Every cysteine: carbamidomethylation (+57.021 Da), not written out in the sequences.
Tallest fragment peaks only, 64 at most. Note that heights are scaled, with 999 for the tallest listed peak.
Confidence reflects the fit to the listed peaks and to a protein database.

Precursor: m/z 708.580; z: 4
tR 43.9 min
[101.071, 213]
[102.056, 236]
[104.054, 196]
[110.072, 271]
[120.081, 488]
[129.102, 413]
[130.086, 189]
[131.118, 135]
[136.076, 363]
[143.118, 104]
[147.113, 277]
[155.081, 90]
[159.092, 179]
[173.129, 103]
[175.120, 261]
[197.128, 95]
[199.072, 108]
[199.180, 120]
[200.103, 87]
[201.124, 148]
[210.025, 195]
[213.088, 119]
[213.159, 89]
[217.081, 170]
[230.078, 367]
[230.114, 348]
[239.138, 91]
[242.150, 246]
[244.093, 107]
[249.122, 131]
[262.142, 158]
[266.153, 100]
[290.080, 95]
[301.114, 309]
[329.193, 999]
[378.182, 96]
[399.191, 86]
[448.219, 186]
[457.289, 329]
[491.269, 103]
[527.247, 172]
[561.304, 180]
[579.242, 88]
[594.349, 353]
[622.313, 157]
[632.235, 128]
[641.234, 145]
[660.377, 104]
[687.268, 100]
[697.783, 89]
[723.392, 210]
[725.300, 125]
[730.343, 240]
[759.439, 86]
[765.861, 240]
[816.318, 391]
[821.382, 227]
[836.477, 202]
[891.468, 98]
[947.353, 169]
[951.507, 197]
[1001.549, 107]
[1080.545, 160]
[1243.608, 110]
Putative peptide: (+42.01)-QLDQCEMILQASEYEDLEHKPGR - confident, 99%
Share of listed intensity explained: 55%; Bond coverage: 16 of 22; Source protein: 5'-deoxynucleotidase HDDC2 (HDDC2, Q7Z4H3); Organism: Homo sapiens; Observed mass: 2830.291 Da
Assignments:
329.193 y3
816.318 b6
136.076 Y immonium
594.349 y5
457.289 y4
110.072 H immonium
175.120 y1
242.150 int(LQ)
730.343 y12++
765.861 y13++
102.056 E immonium
821.382 y14-NH3++
101.071 Q immonium
723.392 y6
836.477 y7
951.507 y8
104.054 M immonium
527.247 b4
217.081 int(SE)
947.353 b7
1080.545 y9
622.313 y10++
1243.608 y10
199.072 int(SE-H2O)
244.093 int(DQ)
266.153 b2-H2O
687.268 b5
290.080 int(CE)
155.081 int(PG)
200.103 int(QA)
399.191 b3

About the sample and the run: organism=Homo sapiens. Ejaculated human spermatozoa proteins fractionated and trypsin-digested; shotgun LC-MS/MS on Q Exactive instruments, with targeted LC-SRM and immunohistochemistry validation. The proteins had been digested by trypsin. Fragmented by HCD.